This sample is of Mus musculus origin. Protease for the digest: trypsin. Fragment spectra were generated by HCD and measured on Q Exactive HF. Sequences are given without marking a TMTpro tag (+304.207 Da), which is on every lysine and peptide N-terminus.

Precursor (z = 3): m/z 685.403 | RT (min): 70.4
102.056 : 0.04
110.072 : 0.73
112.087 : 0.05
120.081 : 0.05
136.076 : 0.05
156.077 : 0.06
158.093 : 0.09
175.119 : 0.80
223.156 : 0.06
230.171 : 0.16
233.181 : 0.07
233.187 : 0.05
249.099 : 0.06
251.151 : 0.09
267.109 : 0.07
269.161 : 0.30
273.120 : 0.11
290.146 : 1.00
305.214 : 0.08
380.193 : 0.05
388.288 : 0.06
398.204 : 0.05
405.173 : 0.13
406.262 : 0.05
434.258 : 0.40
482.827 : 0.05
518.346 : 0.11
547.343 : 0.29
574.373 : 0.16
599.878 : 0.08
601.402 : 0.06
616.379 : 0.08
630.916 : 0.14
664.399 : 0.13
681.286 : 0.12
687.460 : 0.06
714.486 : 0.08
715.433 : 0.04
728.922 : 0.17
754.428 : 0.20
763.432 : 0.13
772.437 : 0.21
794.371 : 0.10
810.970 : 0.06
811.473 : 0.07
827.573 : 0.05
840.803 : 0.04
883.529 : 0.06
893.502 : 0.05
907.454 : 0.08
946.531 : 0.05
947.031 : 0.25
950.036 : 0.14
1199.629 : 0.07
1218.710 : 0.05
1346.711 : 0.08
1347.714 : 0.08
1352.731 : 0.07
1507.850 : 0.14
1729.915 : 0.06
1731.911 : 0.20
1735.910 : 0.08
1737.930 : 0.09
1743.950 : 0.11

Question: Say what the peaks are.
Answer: 175.119 y1 +R; 290.146 y2 +D; 405.173 y3 +D; 681.286 y5 +FE; 794.371 y6 +I; 907.454 y7 +I; 1507.850 y10 +PAK; 754.428 y10^2; 810.970 y11^2 +I; 434.258 b1 +E; 547.343 b2 +I; 715.433 b4 +PA; 574.373 b5^2 +K; 630.916 b6^2 +I; 687.460 b7^2 +I; 158.093 y1-NH3; 273.120 y2-NH3; 406.262 a1; 601.402 PAK internal; 714.486 IPAK internal; 827.573 PAKII internal; 102.056 imm. E; 112.087 imm. R-NH3; 120.081 imm. F; 305.214 whole tag; 811.473 y11^2 13C

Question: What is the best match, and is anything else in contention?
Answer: EIPAKIIFEDDR
Posterior probability: 0.99

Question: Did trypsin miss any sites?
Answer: The chain stayed uncut after K5, which makes 1.

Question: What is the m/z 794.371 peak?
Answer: Peak m/z 794.371 -> y6: the last 6 residues (IFEDDR), charge 1+.